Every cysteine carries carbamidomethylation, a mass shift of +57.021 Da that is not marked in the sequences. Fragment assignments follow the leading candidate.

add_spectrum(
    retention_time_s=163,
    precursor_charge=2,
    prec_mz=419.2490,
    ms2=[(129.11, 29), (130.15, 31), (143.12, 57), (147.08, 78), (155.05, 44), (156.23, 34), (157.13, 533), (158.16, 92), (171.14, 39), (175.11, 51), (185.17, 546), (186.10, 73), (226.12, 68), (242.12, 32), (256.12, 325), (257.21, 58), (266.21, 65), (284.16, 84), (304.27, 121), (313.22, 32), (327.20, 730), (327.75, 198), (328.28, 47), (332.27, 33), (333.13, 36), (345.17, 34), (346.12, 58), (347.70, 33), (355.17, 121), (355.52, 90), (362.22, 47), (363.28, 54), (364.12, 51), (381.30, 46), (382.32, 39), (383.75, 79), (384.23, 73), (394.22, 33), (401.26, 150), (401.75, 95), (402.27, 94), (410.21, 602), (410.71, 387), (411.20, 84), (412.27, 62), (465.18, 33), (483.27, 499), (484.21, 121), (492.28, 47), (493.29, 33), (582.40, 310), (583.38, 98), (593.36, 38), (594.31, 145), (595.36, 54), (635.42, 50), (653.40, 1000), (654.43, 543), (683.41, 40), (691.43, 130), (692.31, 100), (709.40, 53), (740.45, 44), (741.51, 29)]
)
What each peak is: [(147.08, "y(1)"), (284.16, "y(2)"), (412.27, "y(3)"), (483.27, "y(4)"), (582.40, "y(5)"), (653.40, "y(6)"), (327.20, "y(6)^2+"), (185.17, "b(2)"), (256.12, "b(3)"), (355.17, "b(4)"), (691.43, "b(7)"), (129.11, "y(1)-H2O"), (130.15, "y(1)-NH3"), (266.21, "y(2)-H2O"), (394.22, "y(3)-H2O"), (635.42, "y(6)-H2O"), (157.13, "a(2)"), (410.21, "precursor-H2O^2+"), (484.21, "y(4) isotope"), (583.38, "y(5) isotope"), (654.43, "y(6) isotope")]
Candidate sequences: {"AIAVAQHK": "99%"}
Modified residues: none
Error: -4.0 ppm
Organism: Prymnesium parvum
Observed mass: 836.483 Da
Order not fixed by the main ion series: A1-I2

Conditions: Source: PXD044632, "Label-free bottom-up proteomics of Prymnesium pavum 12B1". Sample from Prymnesium parvum. Sample conditions: strain: 12B1; material: lyophilized cell pellet; extract: tryptic peptides (urea/SDS lysate). Protease: trypsin. The measurements used Orbitrap Fusion as the mass spectrometer and CID for fragmentation. The fragment scans are low resolution (about ±0.5 m/z).